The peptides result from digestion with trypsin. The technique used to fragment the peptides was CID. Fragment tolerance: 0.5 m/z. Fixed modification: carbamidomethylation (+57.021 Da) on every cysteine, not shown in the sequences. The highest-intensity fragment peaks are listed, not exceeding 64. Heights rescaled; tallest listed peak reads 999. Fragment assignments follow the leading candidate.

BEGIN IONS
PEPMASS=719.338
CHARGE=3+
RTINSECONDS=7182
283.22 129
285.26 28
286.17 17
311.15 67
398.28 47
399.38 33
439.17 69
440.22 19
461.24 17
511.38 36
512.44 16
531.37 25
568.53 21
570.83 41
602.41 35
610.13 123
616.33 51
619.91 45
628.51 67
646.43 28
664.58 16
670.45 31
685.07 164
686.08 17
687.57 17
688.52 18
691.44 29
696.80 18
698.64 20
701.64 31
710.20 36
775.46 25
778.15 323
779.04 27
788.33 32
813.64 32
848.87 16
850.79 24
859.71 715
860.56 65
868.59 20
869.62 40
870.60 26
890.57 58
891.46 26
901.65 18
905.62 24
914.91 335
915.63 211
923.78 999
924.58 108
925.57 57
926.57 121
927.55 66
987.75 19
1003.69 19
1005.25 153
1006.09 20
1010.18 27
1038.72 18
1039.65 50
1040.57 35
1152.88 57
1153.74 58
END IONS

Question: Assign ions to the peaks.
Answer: 531.37: y5 | 646.43: y6 +D | 775.46: y7 +E | 890.57: y8 +D | 570.83: y10²⁺ +HI | 685.07: y12²⁺ +LD | 778.15: y13²⁺ +W | 859.71: y14²⁺ +Y | 923.78: y15²⁺ +Q | 1005.25: y16²⁺ +Y | 311.15: b2 +FY | 439.17: b3 +Q | 602.41: b4 +Y | 788.33: b5 +W | 1153.74: b8 +LDH | 691.44: b10²⁺ +ID | 813.64: b12²⁺ +ED | 905.62: b14²⁺ +LA | 610.13: y15-H2O³⁺ | 283.22: a2 | 914.91: y15-H2O²⁺ or y15-NH3²⁺ | 440.22: b3 iso1 | 891.46: y8 iso1

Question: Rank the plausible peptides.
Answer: FYQYWLDHIDEDLAEAK
How sure: 0.99